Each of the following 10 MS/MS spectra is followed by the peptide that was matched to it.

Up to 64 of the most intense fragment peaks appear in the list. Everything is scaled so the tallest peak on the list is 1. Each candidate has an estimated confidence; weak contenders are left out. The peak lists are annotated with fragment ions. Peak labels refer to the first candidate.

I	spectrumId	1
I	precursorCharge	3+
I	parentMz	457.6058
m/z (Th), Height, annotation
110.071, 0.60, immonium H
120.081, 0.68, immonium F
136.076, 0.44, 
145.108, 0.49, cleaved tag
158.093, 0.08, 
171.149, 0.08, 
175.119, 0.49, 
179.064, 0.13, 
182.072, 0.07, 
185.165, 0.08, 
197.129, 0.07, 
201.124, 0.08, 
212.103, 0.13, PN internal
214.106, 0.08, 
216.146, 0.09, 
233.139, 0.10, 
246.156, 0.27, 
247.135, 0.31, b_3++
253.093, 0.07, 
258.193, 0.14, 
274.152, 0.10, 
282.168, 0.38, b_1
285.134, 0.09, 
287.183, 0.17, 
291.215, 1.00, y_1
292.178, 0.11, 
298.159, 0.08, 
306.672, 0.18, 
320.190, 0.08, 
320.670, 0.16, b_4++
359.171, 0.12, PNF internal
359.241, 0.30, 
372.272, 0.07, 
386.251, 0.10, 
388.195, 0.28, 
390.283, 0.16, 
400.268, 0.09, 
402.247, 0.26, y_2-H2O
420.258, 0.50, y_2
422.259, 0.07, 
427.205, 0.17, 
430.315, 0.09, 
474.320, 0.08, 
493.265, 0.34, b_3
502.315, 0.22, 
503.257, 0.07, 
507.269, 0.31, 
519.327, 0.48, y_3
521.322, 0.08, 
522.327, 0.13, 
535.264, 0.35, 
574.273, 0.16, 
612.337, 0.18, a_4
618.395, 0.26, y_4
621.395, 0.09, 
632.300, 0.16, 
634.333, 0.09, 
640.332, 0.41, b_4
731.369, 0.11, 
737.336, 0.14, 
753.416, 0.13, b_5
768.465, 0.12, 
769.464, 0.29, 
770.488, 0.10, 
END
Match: [iTRAQ4plex]-HPNFLVVEK[iTRAQ4plex] (very high, 99%)
Modified residues: an iTRAQ 4-plex tag on the N-terminus and an iTRAQ 4-plex tag on K9
Formula: C59[13C]6H103N15[15N]2O15
Precursor mass error: -0.4 ppm
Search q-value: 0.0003

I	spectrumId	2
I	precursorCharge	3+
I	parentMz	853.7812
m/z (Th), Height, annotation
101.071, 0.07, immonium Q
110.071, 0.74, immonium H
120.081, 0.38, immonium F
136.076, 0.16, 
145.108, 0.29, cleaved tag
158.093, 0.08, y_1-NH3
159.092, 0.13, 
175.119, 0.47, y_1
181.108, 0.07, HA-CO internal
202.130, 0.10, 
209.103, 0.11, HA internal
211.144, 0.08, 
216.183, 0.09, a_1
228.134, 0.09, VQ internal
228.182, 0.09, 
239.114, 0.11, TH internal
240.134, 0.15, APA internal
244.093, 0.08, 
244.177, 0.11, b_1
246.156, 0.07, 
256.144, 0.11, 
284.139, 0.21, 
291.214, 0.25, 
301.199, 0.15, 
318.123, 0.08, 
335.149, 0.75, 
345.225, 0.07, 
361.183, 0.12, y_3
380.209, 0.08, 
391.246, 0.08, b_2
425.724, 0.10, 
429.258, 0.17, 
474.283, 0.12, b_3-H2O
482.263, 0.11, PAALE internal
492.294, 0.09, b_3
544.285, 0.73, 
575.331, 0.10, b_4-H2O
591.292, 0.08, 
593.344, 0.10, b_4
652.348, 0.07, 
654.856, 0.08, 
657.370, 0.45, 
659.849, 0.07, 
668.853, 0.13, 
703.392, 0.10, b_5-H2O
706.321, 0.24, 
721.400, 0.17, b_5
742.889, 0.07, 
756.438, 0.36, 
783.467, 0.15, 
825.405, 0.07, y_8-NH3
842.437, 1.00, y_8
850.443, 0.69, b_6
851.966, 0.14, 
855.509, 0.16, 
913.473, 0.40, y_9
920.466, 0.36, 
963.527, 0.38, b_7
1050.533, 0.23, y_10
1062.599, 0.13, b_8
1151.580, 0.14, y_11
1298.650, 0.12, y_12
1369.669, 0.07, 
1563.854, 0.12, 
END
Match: [iTRAQ4plex]-VFTTQELVQAFTHAPAALEADR (very high, 99%)
Modified residues: an iTRAQ 4-plex tag on the N-terminus
Formula: C112[13C]3H179N30[15N]O35
Precursor mass error: -1.3 ppm
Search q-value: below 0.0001

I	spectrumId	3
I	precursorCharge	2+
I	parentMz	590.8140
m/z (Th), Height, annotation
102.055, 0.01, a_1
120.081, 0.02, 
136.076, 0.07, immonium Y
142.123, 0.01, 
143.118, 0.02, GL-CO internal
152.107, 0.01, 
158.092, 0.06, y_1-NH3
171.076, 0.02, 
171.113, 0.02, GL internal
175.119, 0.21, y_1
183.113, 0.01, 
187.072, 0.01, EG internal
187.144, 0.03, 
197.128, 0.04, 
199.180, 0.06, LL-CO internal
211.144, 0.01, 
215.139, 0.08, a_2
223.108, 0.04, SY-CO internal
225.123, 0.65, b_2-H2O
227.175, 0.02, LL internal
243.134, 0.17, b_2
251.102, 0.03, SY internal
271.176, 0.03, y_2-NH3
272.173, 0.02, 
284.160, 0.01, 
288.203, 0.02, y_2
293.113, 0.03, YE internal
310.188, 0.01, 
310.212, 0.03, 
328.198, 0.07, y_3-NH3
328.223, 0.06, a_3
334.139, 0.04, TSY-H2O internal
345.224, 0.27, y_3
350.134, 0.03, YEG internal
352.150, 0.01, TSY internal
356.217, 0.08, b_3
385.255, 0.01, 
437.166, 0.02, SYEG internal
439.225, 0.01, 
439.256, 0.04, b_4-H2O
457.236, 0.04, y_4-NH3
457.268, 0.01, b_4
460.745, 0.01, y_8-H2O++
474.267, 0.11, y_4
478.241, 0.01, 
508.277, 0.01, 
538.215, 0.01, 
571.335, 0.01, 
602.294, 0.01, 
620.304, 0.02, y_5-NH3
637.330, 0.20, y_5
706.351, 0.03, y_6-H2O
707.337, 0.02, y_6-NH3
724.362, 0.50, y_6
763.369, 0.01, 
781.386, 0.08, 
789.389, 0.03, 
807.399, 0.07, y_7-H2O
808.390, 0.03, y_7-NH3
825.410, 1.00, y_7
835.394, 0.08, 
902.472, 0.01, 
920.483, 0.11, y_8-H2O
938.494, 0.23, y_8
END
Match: [Acetyl]-SLLTSYEGLR (very high, 99%)
Modified residues: acetylation on the N-terminus
Formula: C52H85N13O18
Precursor mass error: -0.1 ppm
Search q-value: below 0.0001

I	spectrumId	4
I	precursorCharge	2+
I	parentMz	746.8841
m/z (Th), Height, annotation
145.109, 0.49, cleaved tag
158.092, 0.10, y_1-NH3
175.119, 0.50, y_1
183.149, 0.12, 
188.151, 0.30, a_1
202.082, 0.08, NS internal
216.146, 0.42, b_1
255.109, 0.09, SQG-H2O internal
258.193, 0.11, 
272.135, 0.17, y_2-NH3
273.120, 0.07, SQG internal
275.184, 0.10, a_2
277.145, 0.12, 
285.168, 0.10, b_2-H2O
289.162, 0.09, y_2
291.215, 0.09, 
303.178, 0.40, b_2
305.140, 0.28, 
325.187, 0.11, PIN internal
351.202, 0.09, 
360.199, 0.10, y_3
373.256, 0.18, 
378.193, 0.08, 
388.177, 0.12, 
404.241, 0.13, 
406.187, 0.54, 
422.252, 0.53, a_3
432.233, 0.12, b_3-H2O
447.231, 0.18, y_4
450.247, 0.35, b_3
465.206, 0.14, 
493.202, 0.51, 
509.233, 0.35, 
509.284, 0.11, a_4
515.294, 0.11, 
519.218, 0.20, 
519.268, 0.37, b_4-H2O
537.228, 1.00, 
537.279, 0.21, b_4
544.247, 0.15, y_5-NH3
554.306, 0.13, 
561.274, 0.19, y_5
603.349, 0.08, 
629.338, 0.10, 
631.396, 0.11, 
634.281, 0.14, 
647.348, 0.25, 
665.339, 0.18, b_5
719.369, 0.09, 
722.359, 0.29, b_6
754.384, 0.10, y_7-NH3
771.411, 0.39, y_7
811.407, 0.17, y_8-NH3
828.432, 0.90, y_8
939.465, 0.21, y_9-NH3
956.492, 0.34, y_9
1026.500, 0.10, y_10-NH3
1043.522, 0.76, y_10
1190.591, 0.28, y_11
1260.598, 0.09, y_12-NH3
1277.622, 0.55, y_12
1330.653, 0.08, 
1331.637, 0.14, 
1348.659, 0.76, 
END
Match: [iTRAQ4plex]-ASFSQGPINSANR (very high, 99%)
Modified residues: an iTRAQ 4-plex tag on the N-terminus
Formula: C60[13C]3H101N20[15N]O21
Precursor mass error: -1.0 ppm
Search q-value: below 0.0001

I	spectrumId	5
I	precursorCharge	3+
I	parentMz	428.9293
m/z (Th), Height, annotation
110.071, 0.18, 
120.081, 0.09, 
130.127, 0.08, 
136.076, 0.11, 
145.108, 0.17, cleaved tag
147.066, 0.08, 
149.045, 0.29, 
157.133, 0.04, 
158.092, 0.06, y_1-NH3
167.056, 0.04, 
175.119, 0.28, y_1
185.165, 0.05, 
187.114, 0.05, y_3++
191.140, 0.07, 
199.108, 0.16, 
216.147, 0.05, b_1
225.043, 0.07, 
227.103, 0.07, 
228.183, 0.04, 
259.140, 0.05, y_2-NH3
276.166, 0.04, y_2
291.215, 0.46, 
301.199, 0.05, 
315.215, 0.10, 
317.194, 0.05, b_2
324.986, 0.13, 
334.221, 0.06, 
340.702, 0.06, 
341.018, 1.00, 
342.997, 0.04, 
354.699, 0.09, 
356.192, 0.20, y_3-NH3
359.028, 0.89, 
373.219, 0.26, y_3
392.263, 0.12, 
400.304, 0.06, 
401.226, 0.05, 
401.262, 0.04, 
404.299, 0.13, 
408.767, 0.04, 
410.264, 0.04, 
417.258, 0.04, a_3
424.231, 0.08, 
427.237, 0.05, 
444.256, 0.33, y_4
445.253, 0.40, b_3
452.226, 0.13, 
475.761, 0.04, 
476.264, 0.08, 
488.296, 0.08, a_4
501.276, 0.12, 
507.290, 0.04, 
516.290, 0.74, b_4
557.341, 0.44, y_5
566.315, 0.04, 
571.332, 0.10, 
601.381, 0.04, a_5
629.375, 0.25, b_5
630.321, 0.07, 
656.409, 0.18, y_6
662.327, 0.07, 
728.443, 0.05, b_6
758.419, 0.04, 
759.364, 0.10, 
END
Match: [iTRAQ4plex]-ATQALVLAPTR (very high, 99%)
Modified residues: an iTRAQ 4-plex tag on the N-terminus
Formula: C54[13C]3H101N16[15N]O16
Precursor mass error: -1.7 ppm
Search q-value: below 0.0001

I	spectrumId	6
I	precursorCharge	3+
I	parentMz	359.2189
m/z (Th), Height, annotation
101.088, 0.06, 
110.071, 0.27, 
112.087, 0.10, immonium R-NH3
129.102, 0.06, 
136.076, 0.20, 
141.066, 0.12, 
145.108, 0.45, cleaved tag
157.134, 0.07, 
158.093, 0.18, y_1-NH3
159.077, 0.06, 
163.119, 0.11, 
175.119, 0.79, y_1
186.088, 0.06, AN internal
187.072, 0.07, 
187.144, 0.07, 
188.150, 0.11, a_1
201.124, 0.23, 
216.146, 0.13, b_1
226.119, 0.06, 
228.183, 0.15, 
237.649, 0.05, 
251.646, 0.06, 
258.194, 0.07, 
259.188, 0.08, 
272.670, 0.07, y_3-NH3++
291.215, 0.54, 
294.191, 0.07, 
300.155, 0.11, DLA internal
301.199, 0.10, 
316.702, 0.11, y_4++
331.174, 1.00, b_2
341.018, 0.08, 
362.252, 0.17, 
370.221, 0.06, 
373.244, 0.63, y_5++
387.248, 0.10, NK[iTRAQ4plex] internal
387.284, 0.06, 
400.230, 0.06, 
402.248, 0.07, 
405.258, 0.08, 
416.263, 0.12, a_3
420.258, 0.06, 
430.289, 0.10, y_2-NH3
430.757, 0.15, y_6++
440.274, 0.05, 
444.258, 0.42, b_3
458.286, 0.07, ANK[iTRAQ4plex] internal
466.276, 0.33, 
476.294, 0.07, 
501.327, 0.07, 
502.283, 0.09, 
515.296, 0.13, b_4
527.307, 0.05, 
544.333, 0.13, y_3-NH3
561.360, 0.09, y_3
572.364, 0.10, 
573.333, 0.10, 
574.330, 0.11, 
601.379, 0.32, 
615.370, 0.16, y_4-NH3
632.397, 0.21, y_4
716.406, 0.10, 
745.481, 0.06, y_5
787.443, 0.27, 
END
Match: [iTRAQ4plex]-ADLANK[iTRAQ4plex]R (very high, 99%)
Modified residues: an iTRAQ 4-plex tag on the N-terminus and an iTRAQ 4-plex tag on K6
Formula: C40[13C]6H82N14[15N]2O13
Precursor mass error: -3.8 ppm
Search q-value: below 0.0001

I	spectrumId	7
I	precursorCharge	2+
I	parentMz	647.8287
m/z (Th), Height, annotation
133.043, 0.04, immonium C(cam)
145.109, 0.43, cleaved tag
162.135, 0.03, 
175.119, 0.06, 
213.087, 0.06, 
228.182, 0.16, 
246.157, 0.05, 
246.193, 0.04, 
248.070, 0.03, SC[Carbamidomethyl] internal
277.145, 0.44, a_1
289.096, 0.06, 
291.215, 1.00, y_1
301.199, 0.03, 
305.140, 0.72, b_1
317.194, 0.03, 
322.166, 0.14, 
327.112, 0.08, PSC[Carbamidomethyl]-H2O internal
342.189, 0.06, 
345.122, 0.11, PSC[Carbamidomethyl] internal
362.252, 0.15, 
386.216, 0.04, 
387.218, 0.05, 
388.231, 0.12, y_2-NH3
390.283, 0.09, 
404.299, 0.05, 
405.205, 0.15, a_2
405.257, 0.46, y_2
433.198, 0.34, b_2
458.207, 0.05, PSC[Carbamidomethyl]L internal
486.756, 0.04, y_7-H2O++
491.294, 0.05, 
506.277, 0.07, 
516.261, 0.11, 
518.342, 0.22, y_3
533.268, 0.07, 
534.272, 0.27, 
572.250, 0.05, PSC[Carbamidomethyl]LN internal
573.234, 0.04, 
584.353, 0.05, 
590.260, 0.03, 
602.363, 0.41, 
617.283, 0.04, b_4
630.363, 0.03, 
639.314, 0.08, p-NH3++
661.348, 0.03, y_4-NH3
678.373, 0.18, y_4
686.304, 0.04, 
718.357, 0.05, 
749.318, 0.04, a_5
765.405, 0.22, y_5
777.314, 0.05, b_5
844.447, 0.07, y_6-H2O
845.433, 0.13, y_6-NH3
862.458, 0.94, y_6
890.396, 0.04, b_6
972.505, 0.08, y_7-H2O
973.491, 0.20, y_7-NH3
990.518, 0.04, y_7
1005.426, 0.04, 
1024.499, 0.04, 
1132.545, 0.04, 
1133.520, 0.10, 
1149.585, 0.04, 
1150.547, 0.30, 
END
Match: [iTRAQ4plex]-C[Carbamidomethyl]QPSC[Carbamidomethyl]LNK[iTRAQ4plex] (very high, 99%)
Modified residues: an iTRAQ 4-plex tag on the N-terminus, carbamidomethylation on C1, carbamidomethylation on C5 and an iTRAQ 4-plex tag on K8
Formula: C47[13C]6H91N15[15N]2O16S2
Precursor mass error: +1.2 ppm
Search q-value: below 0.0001

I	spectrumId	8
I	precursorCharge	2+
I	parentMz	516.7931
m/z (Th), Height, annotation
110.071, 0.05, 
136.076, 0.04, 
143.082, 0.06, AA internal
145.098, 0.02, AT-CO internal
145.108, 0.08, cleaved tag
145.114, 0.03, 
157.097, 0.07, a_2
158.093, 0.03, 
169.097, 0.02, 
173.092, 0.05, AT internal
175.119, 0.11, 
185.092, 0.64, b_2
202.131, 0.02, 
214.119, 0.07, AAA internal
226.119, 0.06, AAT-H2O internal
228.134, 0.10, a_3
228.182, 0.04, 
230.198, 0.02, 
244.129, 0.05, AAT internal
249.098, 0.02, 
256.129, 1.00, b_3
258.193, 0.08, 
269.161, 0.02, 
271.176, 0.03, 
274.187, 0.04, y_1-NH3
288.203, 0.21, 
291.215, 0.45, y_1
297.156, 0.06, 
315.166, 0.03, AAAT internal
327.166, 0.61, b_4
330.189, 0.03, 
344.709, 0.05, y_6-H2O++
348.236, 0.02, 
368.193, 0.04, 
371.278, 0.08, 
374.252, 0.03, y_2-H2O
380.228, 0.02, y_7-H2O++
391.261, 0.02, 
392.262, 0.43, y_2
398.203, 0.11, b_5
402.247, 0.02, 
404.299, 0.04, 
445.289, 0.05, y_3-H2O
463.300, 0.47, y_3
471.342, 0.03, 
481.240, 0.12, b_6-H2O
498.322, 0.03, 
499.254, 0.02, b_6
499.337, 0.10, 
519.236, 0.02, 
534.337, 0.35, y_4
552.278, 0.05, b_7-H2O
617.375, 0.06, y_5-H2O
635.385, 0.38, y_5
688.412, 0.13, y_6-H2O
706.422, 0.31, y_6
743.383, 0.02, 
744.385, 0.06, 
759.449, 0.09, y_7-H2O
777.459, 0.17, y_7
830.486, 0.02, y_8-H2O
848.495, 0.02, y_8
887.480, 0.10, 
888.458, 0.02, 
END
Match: [Acetyl]-AAAAATAATK[iTRAQ4plex] (very high, 99%)
Modified residues: acetylation on the N-terminus and an iTRAQ 4-plex tag on K10
Formula: C41[13C]3H77N12[15N]O15
Precursor mass error: -1.6 ppm
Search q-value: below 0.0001

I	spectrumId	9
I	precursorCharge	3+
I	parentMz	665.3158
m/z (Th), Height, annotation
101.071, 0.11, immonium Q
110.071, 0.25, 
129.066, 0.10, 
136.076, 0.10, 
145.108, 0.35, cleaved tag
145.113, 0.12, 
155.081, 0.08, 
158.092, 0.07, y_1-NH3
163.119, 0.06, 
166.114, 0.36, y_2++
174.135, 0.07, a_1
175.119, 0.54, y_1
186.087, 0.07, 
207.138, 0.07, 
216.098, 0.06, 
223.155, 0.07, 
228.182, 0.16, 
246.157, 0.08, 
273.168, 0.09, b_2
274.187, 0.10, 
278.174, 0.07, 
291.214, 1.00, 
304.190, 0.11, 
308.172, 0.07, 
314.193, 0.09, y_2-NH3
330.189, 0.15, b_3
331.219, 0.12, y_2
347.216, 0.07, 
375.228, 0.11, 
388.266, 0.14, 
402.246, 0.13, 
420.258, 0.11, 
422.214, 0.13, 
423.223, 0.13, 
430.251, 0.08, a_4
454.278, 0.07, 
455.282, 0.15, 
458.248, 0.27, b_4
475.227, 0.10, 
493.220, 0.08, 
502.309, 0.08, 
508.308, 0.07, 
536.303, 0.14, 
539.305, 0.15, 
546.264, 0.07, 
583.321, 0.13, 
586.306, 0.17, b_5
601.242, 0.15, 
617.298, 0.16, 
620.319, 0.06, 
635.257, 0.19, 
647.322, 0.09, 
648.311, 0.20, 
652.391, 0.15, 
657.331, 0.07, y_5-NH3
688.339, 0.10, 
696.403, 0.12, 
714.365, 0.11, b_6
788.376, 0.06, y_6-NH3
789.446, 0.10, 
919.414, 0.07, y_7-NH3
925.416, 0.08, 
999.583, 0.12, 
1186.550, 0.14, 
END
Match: [iTRAQ4plex]-GAGQQQSQEMMEVDRR (high, 90%)
Modified residues: an iTRAQ 4-plex tag on the N-terminus
Formula: C75[13C]3H132N27[15N]O29S2
Precursor mass error: +1.4 ppm
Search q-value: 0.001

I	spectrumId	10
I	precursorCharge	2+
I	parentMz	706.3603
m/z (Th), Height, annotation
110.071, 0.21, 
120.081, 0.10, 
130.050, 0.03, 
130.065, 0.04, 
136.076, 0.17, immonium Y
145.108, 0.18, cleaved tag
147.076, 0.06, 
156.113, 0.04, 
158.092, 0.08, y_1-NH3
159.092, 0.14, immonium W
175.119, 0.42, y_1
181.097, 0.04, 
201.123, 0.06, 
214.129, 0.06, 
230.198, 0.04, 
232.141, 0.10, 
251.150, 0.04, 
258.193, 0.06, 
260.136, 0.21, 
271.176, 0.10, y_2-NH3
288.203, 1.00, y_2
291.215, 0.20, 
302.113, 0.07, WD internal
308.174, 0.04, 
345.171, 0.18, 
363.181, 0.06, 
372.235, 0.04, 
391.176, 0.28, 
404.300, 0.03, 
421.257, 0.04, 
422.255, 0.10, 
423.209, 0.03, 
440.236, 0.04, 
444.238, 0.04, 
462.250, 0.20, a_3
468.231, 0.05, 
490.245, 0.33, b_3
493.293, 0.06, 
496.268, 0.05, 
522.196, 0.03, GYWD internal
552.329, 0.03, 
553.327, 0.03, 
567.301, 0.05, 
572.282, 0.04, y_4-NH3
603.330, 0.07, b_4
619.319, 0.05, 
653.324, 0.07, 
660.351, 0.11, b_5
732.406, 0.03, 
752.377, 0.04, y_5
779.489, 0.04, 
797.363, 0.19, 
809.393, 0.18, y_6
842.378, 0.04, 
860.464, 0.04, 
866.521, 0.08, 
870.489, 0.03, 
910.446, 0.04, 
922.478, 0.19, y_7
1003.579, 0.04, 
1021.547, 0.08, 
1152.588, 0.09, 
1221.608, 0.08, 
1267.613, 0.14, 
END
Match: [iTRAQ4plex]-PM[Oxidation]TLGYWDIR (very high, 99%)
Modified residues: an iTRAQ 4-plex tag on the N-terminus and oxidation on M2
Formula: C62[13C]3H98N15[15N]O17S
Precursor mass error: -1.9 ppm
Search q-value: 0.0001

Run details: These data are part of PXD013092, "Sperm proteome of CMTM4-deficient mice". Species of origin: Mus musculus. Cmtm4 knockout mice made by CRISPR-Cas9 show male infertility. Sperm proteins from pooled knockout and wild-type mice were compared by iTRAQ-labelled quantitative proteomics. Sample details: material: sperm; itraq mix: Cmtm4 knockout and wild type. The proteins had been digested by trypsin. Tandem mass spectra were obtained on Q Exactive.